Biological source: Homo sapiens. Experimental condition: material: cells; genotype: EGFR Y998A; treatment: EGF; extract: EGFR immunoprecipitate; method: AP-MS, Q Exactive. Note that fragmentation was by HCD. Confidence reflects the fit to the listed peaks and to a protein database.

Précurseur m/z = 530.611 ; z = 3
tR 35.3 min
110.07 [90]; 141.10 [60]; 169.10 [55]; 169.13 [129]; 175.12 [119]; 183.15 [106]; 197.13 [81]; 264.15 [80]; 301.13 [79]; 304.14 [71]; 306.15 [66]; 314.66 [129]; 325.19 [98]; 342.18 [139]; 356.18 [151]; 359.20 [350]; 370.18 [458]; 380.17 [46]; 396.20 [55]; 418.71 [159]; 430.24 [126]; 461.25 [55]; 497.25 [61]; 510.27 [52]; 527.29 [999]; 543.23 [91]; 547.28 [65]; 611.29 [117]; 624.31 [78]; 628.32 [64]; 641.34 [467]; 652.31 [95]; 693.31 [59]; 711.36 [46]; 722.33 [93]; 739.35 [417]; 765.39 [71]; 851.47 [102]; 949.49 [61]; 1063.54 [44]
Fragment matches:
m/z 527.29: y5
m/z 641.34: y6
m/z 370.18: b6++
m/z 739.35: b6
m/z 359.20: y3
m/z 418.71: b7++
m/z 169.13: a2
m/z 430.24: y4
m/z 175.12: y1
m/z 611.29: b5
m/z 851.47: y8
m/z 325.19: PLN internal
m/z 722.33: b6-NH3
m/z 543.23: YHNQ internal
m/z 110.07: Imm-H
m/z 197.13: b2
m/z 264.15: y5++
m/z 301.13: YH internal
m/z 624.31: y6-NH3
m/z 306.15: b5++
m/z 949.49: b8
m/z 497.25: b4
m/z 141.10: PA-CO internal
m/z 169.10: PA internal
m/z 510.27: y5-NH3
m/z 380.17: HNQ internal
m/z 711.36: a6
m/z 1063.54: b9
Best candidate: PVYHNQPLNPAPSR (99%)
Modifications: none | Molecular formula: C71H108N22O20 | Organism: Homo sapiens | Neutral mass: 1588.811 Da